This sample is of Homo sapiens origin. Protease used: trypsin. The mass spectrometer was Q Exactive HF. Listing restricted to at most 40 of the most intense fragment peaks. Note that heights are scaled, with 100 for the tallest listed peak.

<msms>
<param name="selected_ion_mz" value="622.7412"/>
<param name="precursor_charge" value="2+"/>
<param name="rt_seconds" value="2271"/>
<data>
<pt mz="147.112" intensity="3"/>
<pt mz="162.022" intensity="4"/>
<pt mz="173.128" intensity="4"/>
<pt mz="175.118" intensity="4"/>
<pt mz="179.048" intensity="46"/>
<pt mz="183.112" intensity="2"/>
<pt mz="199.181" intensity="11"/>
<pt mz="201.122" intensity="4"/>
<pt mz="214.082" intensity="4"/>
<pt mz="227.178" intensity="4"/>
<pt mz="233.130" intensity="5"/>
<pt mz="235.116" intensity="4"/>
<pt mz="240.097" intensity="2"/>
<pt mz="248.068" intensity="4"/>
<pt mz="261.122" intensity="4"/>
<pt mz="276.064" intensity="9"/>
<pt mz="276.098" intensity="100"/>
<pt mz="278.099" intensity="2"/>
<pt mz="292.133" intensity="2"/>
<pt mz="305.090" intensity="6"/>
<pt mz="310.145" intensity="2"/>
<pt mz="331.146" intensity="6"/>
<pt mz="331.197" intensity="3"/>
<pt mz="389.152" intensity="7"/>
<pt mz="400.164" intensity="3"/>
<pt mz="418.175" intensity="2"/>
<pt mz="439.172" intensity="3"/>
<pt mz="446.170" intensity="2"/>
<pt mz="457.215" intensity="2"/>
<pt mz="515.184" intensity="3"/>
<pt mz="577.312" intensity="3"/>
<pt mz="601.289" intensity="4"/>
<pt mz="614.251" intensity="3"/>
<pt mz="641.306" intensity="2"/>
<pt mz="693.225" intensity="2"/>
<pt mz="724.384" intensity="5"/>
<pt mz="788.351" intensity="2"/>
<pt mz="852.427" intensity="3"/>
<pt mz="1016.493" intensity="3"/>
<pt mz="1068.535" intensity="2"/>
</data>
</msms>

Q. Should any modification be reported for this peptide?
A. Yes, specifically carbamidomethylation on C2, carbamidomethylation on C5 and carbamidomethylation on C10.

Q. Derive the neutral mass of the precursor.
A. It is 1243.468 Da, since (m/z − 1.00728) × 2 gives that value.

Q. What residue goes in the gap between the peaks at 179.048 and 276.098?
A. The interval measures 97.050 and matches proline (P), residue mass 97.053.

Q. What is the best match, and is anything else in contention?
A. SC(+57.02)GLC(+57.02)DLYPC(+57.02), high, 99%

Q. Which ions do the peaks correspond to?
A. 179.048 = y1 | 276.098 = y2 | 248.068 = b2 | 305.090 = b3 | 418.175 = b4 | 693.225 = b6 | 400.164 = b4-H2O | 233.130 = internal YP-CO | 261.122 = internal YP | 276.064 = internal C(+57.02)D | 446.170 = internal GLC(+57.02)D